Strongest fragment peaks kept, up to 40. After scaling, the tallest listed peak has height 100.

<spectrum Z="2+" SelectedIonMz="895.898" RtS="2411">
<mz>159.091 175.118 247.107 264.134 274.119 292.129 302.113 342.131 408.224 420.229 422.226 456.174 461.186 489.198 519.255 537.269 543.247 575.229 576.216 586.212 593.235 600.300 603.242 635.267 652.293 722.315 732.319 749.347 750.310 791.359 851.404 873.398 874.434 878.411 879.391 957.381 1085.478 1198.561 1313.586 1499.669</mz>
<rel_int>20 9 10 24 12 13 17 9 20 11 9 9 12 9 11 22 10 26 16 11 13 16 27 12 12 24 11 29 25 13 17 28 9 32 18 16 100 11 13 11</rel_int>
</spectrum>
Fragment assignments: imm. W at 159.091, a2 at 264.134, b2-H2O at 274.119, b2 at 292.129, int(WD) at 302.113, b3-NH3 at 461.186, y9^2+ at 543.247, b4-H2O at 575.229, b4 at 593.235, y4 at 600.300, y7 at 873.398, y9 at 1085.478, y10 at 1198.561, y11 at 1313.586, y12 at 1499.669
Match: QYWDIPDGTDC(cam)HRK
Estimated probability: 0.90
Bonds covered: 6 of 13 | Protein: NADH dehydrogenase [ubiquinone] 1 alpha subcomplex subunit 11 (NDUFA11, Q86Y39) | Observed mass: 1789.781 Da

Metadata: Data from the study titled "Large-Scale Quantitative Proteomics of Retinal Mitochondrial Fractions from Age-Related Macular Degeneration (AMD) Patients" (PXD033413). Sample species: Homo sapiens. Recorded for this sample: material: retinal pigment epithelium, organelle-enriched fraction; clinical group: no AMD (Minnesota Grading System stage 1). Proteins were proteolysed with trypsin. Spectra were acquired on Orbitrap Fusion Lumos.